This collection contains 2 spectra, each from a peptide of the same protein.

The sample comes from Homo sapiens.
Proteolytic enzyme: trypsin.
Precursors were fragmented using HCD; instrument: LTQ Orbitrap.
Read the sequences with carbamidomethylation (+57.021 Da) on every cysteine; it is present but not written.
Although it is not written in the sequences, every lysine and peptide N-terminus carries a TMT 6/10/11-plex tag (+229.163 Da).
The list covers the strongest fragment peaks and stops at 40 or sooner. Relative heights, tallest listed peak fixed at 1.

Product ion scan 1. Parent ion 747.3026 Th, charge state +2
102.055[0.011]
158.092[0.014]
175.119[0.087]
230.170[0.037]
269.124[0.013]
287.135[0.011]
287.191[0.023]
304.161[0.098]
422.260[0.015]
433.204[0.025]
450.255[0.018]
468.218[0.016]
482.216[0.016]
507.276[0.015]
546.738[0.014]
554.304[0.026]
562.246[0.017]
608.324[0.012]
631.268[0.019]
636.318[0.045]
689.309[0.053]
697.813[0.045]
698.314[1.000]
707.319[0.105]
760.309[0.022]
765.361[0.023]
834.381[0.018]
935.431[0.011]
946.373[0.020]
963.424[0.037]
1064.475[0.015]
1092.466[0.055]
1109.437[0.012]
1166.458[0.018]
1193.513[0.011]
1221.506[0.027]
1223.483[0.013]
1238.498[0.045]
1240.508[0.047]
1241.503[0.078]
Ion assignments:
m/z 175.119: y1 +R
m/z 304.161: y2 +E
m/z 433.204: y3 +E
m/z 562.246: y4 +E
m/z 287.191: b1 +G
m/z 450.255: b2 +Y
m/z 507.276: b3 +G
m/z 636.318: b4 +E
m/z 765.361: b5 +E
m/z 158.092: y1-NH3
m/z 287.135: y2-NH3
m/z 631.268: y5-H3PO4
m/z 760.309: y6-H3PO4
m/z 946.373: y8-H3PO4
m/z 1109.437: y9-H3PO4
m/z 834.381: b6-H3PO4
m/z 963.424: b7-H3PO4
m/z 1092.466: b8-H3PO4
m/z 1221.506: b9-H3PO4
m/z 422.260: a2
m/z 608.324: a4
m/z 698.314: prec-H3PO4^2+
m/z 102.055: Imm-E
m/z 230.170: intact tag
Shortlist:
* GYGEES[+79.9663]EEER [firm, 99%]

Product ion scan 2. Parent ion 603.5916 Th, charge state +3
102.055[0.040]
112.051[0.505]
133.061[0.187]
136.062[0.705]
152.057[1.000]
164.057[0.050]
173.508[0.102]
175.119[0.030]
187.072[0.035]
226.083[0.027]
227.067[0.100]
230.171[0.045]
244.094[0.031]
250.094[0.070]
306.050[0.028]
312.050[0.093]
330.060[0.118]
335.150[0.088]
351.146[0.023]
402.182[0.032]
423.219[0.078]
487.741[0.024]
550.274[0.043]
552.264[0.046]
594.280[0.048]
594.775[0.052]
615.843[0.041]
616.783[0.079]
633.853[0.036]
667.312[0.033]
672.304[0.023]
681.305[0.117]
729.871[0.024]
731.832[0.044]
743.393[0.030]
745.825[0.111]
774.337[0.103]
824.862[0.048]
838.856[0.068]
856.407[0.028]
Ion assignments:
m/z 133.061: y1 +N
m/z 423.219: b5^2+
m/z 487.741: b6^2+ +E
m/z 552.264: b7^2+ +E
m/z 616.783: b8^2+ +E
m/z 681.305: b9^2+ +E
m/z 745.825: b10^2+ +E
m/z 774.337: b11^2+ +G
m/z 838.856: b12^2+ +E
m/z 244.094: y2-H2O
m/z 672.304: b9-H2O^2+
m/z 102.055: Imm-E
m/z 230.171: intact tag
Shortlist:
* SQREDEEEEEGEN [firm, 99%]

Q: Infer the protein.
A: Secretogranin-1 (CHGB, P05060).

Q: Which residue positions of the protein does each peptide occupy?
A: SQREDEEEEEGEN (160-172), GYGEESEEER (400-409).

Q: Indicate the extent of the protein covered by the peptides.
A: Covered residues: 23/677 (3%).